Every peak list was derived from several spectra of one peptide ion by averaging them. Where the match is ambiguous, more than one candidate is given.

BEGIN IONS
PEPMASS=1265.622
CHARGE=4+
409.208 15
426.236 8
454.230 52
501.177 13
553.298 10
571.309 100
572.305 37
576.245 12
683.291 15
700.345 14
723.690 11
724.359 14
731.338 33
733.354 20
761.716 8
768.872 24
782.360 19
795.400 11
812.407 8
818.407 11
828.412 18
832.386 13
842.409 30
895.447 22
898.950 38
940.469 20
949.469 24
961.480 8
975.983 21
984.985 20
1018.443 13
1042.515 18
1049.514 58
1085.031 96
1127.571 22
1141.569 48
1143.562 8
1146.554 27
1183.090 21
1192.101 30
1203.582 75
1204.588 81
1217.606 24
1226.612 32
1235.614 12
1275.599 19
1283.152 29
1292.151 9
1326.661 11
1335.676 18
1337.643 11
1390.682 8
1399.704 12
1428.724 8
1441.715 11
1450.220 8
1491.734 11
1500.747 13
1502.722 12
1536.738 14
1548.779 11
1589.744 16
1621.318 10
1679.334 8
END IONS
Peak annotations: 454.230 PNEL internal, 501.177 C[+57.0215]PNE internal, 553.298 y5-H2O, 571.309 y5, 572.305 y5 M+1, 683.291 b6, 723.690 b20+++, 731.338 y6, 733.354 b13++, 768.872 b14++, 782.360 b7, 832.386 y7, 842.409 b15++, 895.447 b8, 898.950 b16++, 940.469 b17-H2O++, 949.469 b17++, 975.983 b18-H2O++, 984.985 b18++, 1018.443 y9, 1042.515 b9, 1049.514 b19++, 1085.031 b20++, 1141.569 b21++, 1143.562 b10, 1146.554 y10, 1183.090 b22-H2O++, 1192.101 b22++, 1226.612 b23-H2O++, 1235.614 b23++, 1275.599 y11, 1283.152 b24-H2O++, 1292.151 b24++, 1326.661 b25-H2O++, 1335.676 b25++, 1337.643 b12, 1390.682 b26-H2O++, 1399.704 b26++, 1441.715 b27-NH3++, 1450.220 b27++, 1491.734 b28-H2O++, 1500.747 b28++, 1536.738 b14, 1548.779 b29-NH3++, 1621.318 b30++
First choice: LSAC[+57.0215]HNVLFTGHQAFLTAEALTSISQTTLQN[+0.9840]LSN[+0.9840]LEKGETC[+57.0215]PNELV
Confidence: 95%
Competing matches: LSAC[+57.0215]HNVLFTGHQAFLTAEALTSISQTTLQ[+0.9840]N[+0.9840]LSNLEKGETC[+57.0215]PNELV, probability 5%
Too few site-determining ions to place the modification firmly.
PTMs: carbamidomethylation on C4, deamidation on N31, deamidation on N34 and carbamidomethylation on C41
Molecular formula: C218H348N58O76S2
Share of listed intensity explained: 74%
Source protein: D-lactate dehydrogenase (ldhA, P52643)
Taxon: Escherichia coli
Order not fixed by the main ion series: L1-N6, G11-H12, L29-Q30, N31-L35, G38-E39, P42-V46

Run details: Taxonomy: Escherichia coli. Fragmentation used: HCD.